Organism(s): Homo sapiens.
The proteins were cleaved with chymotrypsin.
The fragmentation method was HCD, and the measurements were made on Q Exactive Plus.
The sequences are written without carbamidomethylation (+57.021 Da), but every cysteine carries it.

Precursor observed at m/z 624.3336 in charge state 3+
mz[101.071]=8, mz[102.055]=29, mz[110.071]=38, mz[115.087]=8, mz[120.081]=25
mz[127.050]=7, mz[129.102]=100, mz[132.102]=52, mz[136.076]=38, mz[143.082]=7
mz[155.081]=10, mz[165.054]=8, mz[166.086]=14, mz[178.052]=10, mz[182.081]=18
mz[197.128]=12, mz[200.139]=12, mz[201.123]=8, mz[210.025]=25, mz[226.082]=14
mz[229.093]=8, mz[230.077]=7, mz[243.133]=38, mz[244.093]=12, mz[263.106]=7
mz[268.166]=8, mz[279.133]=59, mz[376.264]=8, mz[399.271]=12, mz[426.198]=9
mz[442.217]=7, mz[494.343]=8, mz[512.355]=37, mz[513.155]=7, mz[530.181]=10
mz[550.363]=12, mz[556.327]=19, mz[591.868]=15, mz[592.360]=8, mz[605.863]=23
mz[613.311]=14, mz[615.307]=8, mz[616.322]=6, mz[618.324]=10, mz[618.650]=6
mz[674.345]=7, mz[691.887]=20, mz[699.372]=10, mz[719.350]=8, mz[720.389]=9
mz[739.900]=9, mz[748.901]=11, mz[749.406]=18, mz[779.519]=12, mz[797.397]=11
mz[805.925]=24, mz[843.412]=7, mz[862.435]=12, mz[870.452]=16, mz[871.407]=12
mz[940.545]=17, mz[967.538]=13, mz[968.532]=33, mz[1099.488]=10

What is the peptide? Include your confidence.
AAKKIPGISSTGVGDGGNEL [0.99]

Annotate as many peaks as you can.
y1 at 132.10; b2 at 143.08; b4 at 399.27; b4 2+ at 200.14; b5 at 512.36; b8 at 779.52; b12 2+ at 556.33; b13 2+ at 605.86; b15 2+ at 691.89; b16 2+ at 720.39; b17 2+ at 748.90; b18 2+ at 805.93; b19 2+ at 870.45; y2-H2O at 243.13; b5-H2O at 494.34; b17-H2O 2+ at 739.90; a2 at 115.09; p-H2O 3+ at 618.32; internal GGN at 229.09; internal GDG at 230.08; internal IPG at 268.17; immonium E at 102.06; b17 2+ M+1 at 749.41

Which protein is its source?
D-glutamate cyclase, mitochondrial (DGLUCY, Q7Z3D6), residues 466 to 485.

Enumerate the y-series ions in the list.
y1.